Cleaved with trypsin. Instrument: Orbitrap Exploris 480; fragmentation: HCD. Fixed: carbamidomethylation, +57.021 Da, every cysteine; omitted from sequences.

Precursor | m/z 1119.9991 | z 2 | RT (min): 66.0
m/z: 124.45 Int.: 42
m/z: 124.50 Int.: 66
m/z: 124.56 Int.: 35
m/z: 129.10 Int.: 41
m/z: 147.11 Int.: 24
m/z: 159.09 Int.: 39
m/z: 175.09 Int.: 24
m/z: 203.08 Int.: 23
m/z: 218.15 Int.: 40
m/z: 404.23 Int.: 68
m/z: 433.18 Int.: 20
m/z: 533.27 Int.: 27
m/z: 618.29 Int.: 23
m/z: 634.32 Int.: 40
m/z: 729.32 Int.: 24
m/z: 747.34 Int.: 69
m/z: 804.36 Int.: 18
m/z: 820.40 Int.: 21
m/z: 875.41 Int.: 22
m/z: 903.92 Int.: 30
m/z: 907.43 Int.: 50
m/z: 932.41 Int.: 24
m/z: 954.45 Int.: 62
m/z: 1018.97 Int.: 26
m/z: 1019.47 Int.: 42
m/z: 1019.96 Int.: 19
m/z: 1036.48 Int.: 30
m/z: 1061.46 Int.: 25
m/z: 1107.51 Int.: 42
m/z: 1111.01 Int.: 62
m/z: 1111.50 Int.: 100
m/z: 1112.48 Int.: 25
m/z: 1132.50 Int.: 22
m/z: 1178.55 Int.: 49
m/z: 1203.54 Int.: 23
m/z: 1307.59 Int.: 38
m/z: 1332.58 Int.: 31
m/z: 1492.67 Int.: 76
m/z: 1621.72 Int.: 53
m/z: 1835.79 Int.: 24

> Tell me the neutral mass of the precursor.
From (m/z − 1.00728) × 2 we get 2237.984 Da.

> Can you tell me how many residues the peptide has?
Number of residues: 20.

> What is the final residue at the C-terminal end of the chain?
K, lysine.

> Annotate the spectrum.
1111.50 precursor-NH3^2; 1492.67 y13; 747.34 b7; 404.23 y3; 954.45 y17^2; 1621.72 y14; 907.43 y7; 1178.55 y10; 1107.51 y9; 1019.47 y18^2+i; 129.10 y1-H2O; 218.15 y2; 634.32 y5; 159.09 immonium W; 1307.59 y11; 1332.58 b13; 1036.48 y8; 903.92 y16^2; 533.27 y4; 1018.97 y18^2; 1061.46 b10; 175.09 a2; 1835.79 b17; 932.41 b9; 729.32 b7-H2O; 147.11 y1; 203.08 b2; 1203.54 b12; 618.29 b6; 1132.50 b11; 875.41 y15^2; 820.40 y6; 433.18 b4; 804.36 b8

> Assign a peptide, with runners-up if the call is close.
1. AMETGKEGQEAAESWTEWAK [very high]

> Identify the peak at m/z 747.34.
You are looking at b7 at m/z 747.34, which corresponds to the first 7 residues (AMETGKE), charge 1+.

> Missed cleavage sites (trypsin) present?
Missed cleavage count: 1; located after K6.